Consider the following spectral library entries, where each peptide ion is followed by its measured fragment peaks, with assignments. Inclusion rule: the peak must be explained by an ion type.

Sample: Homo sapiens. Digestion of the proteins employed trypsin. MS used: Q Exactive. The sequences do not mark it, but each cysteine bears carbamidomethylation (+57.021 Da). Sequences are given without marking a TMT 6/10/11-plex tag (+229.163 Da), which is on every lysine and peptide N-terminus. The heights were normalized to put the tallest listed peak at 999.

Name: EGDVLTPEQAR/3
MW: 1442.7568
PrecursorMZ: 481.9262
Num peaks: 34
112.086 13 R-NH3 immonium
158.092 66 y1-NH3
175.119 135 y1
181.097 22 internal-TP-H2O
199.107 59 internal-TP
209.091 15 internal-PE-H2O
215.138 17 internal-LT
227.102 60 internal-PE
229.129 32 y2-NH3
230.170 106 whole tag
240.097 27 internal-EQ-H2O
246.156 23 y2
258.107 12 internal-EQ
300.658 49 y5^2
331.217 23 a1
355.160 51 internal-PEQ
356.203 13 y3-H2O
357.187 24 y3-NH3
359.211 44 b1
374.214 105 y3
416.233 36 b2
426.198 19 internal-PEQA
485.245 24 y4-H2O
486.230 12 y4-NH3
503.256 124 y4
531.260 999 b3
583.282 29 y5-NH3
600.309 344 y5
602.333 82 a4
630.328 333 b4
701.355 53 y6
715.417 37 a5
743.411 80 b5
796.429 12 y7-H2O
How sure: 0.99

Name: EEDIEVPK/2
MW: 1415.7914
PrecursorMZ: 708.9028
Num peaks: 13
230.170 999 whole tag
331.217 190 a1
359.212 332 b1
376.275 103 y1
460.259 183 a2
488.254 368 b2
554.385 52 y3-H2O
572.395 109 y3
683.430 37 y4-H2O
911.536 28 y6-H2O
929.548 61 y6
1040.582 26 y7-H2O
1058.588 58 y7
How sure: 0.90

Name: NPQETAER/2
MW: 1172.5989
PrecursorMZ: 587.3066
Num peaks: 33
112.086 84 R-NH3 immonium
158.092 228 y1-NH3
173.091 81 internal-TA
175.119 751 y1
201.086 60 internal-AE
226.118 408 internal-PQ
230.170 999 whole tag
258.108 51 internal-QE
287.134 86 y2-NH3
302.135 40 internal-ETA
304.162 46 y2
316.217 323 a1
344.212 784 b1
355.160 261 internal-PQE
358.171 60 y3-NH3
375.198 39 y3
441.265 68 b2
456.208 94 internal-PQET
459.219 41 y4-NH3
476.245 246 y4
527.246 39 internal-PQETA
541.328 135 a3
569.323 226 b3
605.288 87 y5
656.287 85 internal-PQETAE
670.370 106 a4
698.364 268 b4
733.346 77 y6
781.403 79 b5-H2O
799.415 152 b5
813.372 82 y7-NH3
830.398 525 y7
870.450 76 b6
How sure: 0.99